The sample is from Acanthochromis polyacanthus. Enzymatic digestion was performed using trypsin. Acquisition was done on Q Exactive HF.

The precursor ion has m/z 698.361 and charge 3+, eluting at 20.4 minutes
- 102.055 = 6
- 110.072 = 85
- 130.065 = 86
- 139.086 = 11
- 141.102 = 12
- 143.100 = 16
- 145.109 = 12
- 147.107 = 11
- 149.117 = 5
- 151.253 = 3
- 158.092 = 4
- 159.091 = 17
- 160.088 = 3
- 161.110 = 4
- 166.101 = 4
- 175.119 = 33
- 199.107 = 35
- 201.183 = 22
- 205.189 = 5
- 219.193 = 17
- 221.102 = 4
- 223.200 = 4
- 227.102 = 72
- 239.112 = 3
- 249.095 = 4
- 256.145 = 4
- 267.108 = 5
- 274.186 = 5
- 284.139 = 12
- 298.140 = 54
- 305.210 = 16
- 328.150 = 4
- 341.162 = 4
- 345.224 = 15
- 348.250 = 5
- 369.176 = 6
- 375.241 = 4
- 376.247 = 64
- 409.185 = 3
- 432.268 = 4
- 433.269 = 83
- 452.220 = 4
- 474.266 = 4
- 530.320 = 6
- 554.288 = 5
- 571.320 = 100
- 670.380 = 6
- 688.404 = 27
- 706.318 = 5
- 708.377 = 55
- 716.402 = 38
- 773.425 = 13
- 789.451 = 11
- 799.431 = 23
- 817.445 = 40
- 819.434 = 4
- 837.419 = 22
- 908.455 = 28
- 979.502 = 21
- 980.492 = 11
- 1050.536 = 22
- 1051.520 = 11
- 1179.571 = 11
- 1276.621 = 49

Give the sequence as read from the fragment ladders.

The precursor appears at m/z 698.361 with charge 3+; its neutral mass is 2092.061 Da.

Here is the y series, read from the C-terminus and starting from water plus a proton (19.018):
y1 175.119: +156.101 = R
y2 274.186: +99.067 = V
y3 345.224: +71.038 = A
y4 474.266: +129.042 = E
y5 571.320: +97.054 = P
y6 708.377: +137.057 = H
y7 837.419: +129.042 = E
y8 908.455: +71.036 = A
y9 979.502: +71.047 = A
y10 1050.536: +71.034 = A
y11 1179.571: +129.035 = E
y12 1276.621: +97.050 = P
Going from the last y ion to the whole peptide (MH+): 816.45 = an unassigned stretch

Beginning at a proton (1.007), read the b ions from the N-terminus:
b1 376.247: +375.240 = A with the terminal +304.21
b2 433.269: +57.022 = G
b3 530.320: +97.051 = P
b4 716.402: +186.082 = W
b5 817.445: +101.043 = T

The sequence assigned to this spectrum is [+304.2054]-AGPWTPEAAAEHPEAVR, and its computed mass is 2092.064 Da.

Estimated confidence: very strong, 99%
Labelled peaks: 102.055 Imm-E, 110.072 Imm-H, 158.092 y1-NH3, 159.091 Imm-W, 175.119 y1, 199.107 int. TP, 227.102 int. PE, 239.112 int. EH-CO, 256.145 int. PW-CO, 267.108 int. EH, 274.186 y2, 284.139 int. PW, 298.140 int. PEA, 305.210 cleaved tag, 328.150 int. TPE, 341.162 int. GPW, 345.224 y3, 348.250 a1, 369.176 int. PEAA, 376.247 b1, 433.269 b2, 474.266 y4, 530.320 b3, 554.288 y5-NH3, 571.320 y5, 688.404 a4, 708.377 y6, 716.402 b4, 789.451 a5, 799.431 b5-H2O, 817.445 b5, 837.419 y7, 908.455 y8, 979.502 y9, 1050.536 y10, 1179.571 y11, 1276.621 y12